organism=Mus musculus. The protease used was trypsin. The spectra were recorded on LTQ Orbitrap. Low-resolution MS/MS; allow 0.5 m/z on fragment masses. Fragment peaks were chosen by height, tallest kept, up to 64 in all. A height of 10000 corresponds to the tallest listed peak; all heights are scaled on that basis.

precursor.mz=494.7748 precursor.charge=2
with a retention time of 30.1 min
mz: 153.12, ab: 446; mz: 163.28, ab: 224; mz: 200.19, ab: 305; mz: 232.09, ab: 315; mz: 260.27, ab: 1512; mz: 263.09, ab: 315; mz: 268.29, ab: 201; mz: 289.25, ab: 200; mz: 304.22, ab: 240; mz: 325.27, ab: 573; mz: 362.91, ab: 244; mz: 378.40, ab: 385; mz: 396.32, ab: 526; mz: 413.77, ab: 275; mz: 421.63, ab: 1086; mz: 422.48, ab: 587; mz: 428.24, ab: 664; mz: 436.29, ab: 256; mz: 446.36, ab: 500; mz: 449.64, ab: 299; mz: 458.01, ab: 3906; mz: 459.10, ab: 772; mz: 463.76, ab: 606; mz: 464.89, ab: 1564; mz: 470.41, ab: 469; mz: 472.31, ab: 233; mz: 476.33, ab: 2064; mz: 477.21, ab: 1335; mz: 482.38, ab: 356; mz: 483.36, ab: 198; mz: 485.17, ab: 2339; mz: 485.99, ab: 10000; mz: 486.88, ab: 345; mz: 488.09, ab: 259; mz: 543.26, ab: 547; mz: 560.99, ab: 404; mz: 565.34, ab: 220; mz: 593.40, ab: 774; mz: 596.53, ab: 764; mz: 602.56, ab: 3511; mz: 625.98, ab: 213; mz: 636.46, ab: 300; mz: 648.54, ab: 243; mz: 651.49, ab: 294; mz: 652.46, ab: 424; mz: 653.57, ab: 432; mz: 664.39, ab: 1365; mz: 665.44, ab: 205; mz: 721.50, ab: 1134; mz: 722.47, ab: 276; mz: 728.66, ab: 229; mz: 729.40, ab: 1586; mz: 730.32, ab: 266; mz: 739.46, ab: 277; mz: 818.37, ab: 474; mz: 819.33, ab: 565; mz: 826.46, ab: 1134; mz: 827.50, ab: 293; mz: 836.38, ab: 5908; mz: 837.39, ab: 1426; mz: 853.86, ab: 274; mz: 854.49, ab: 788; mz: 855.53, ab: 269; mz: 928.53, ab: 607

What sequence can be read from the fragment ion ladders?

The precursor, m/z 494.7748 with charge state 2+, has neutral mass 987.535 Da.

y-ion ladder, read starting at the C-terminus, from H2O plus a proton (19.018):
y(n) 153.12: +134.10 = a stretch that the mass alone does not identify
y(n) 268.29: +115.17 = D
y(n) 325.27: +56.98 = G
y(n) 396.32: +71.05 = A
y(n) 543.26: +146.94 = F
y(n) 729.40: +186.14 = W
y(n) 826.46: +97.06 = P
Final y -> MH+: 162.08 = a stretch that the mass alone does not identify

b series read N-terminus first; origin at a proton (1.007):
b2 260.27: +259.26 = tentatively C(+57.02) + V, or K/Q + M, order unknown
b3 446.36: +186.09 = W
b4 593.40: +147.04 = F
b5 664.39: +70.99 = A
b6 721.50: +57.11 = G
b7 836.38: +114.88 = D
End of the b ladder to MH+ - H2O: 134.15 = a stretch that the mass alone does not identify

So far the sequence reads [162.08]PWFAGD[134.10], with masses in place of the unread parts.

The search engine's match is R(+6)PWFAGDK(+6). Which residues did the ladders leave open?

Gap 162.08 -> R(+6) (162.121)
Gap 134.10 -> K(+6) (134.115)
Peptide mass: 987.533 Da (calculated).

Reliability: 99%
Marked peaks:
  153.12 y1
  260.27 b2
  268.29 y2
  325.27 y3
  396.32 y4
  413.77 y7²⁺
  428.24 b3-H2O
  446.36 b3
  485.99 prec-H2O²⁺
  543.26 y5
  565.34 a4
  593.40 b4
  636.46 a5
  664.39 b5
  665.44 b5+i
  721.50 b6
  722.47 b6+i
  729.40 y6
  730.32 y6+i
  818.37 b7-H2O
  826.46 y7
  827.50 y7+i
  836.38 b7
  837.39 b7+i